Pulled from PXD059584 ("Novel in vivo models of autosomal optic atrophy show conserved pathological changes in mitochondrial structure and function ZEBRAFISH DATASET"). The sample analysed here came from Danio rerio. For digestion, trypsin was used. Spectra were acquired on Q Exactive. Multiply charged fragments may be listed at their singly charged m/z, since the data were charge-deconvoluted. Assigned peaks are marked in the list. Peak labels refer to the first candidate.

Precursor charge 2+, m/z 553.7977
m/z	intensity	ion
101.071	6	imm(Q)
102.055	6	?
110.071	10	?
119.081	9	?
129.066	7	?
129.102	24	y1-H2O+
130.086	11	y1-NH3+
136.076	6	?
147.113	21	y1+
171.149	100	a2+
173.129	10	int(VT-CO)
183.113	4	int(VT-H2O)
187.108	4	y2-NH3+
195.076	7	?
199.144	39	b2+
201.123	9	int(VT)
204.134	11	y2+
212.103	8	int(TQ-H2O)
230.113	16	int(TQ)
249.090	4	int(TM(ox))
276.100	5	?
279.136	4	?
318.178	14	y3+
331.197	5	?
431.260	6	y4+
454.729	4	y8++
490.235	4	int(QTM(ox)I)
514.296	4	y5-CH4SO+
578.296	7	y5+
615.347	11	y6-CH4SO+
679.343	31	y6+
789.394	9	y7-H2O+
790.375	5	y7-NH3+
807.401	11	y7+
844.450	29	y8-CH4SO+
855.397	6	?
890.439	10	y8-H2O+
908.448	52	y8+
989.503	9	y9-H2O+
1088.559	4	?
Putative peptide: VVTQTM(ox)INGK
Probability correct: 99%
PTMs: oxidation on M6 | Molecular formula: C46H83N13O16S | Mass error: +0.6 ppm | Explained intensity: 87% | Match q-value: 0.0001 | Protein match: Si:ch211-243g18.2 (si:ch211-243g18.2, F6P9S6) | Protein's organism: Danio rerio | Precursor neutral mass: 1105.581 Da